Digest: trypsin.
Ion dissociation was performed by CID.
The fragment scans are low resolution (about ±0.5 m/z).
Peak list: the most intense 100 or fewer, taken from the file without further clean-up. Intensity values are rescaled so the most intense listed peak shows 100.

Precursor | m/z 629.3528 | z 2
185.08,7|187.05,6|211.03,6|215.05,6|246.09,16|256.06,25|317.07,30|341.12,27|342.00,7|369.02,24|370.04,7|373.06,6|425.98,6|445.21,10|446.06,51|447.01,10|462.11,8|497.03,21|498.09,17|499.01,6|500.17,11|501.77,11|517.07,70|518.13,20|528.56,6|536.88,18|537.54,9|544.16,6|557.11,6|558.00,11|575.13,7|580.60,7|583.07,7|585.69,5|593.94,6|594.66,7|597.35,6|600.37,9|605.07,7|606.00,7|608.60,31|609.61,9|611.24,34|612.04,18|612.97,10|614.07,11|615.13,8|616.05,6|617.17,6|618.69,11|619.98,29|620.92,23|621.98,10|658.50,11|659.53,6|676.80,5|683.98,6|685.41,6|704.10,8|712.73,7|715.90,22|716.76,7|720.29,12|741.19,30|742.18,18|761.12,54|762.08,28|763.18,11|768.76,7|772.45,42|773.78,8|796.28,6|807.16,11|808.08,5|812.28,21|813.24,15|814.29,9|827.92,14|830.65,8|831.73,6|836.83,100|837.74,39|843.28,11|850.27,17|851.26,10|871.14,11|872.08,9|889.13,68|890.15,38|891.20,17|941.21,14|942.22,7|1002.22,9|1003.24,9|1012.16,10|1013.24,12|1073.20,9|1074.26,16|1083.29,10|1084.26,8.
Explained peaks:
246.09	y2 +AR
317.07	y3 +A
446.06	y4 +E
517.07	y5 +A
761.12	y7 +MI
889.13	y8 +Q
445.21	y8^2
1002.22	y9 +I
501.77	y9^2
1073.20	y10 +A
185.08	b2 +LA
256.06	b3 +A
369.02	b4 +I
497.03	b5 +Q
741.19	b7 +MI
812.28	b8 +A
941.21	b9 +E
1012.16	b10 +A
1083.29	b11 +A
341.12	a4
370.04	b4 13C
447.01	y4 13C
518.13	y5 13C
742.18	b7 13C
762.08	y7 13C
890.15	y8 13C
942.22	b9 13C
1084.26	b11 13C
Possible identities: {"LAAIQMIAEAAR": 0.99}
Modified residues: none
Elemental formula: C54H96N16O16S
Calculated monoisotopic mass: 1256.6911 Da
Cleavage: one end was not made by the enzyme